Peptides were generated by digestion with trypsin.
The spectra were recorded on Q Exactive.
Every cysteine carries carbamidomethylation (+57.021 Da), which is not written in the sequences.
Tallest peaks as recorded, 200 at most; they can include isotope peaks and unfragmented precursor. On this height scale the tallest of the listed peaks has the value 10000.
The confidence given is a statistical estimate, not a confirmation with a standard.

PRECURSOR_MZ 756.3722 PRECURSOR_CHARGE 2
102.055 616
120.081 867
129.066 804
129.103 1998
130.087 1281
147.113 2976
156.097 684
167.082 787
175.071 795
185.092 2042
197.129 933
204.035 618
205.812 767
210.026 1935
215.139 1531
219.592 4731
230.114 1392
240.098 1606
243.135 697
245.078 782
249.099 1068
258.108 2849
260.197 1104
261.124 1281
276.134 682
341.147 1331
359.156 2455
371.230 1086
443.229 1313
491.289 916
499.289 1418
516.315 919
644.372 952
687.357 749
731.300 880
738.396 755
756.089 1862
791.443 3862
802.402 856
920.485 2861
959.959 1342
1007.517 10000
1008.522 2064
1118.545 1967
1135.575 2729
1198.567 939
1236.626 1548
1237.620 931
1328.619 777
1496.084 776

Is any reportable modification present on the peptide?
No modification to report.

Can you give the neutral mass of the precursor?
1510.730 Da = 2 × (m/z − 1.00728).

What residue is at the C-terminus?
Lysine, K.

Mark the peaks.
102.055 Imm-E, 120.081 Imm-F, 129.103 y1-H2O, 130.087 y1-NH3, 147.113 y1, 175.071 b2, 230.114 internal TQ, 258.108 b3-H2O, 260.197 y2, 276.134 internal FQ, 359.156 b4-H2O, 371.230 y3-NH3, 499.289 y4-NH3, 516.315 y4, 644.372 y5, 791.443 y6, 920.485 y7, 1007.517 y8, 1008.522 y8+i, 1118.545 y9-NH3, 1135.575 y9, 1236.626 y10, 1237.620 y10+i

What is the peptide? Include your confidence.
SSTTQSEFQQQIK - very high, 99%

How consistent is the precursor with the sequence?
The deviation from the calculated m/z of 756.3705 is +2.3 ppm.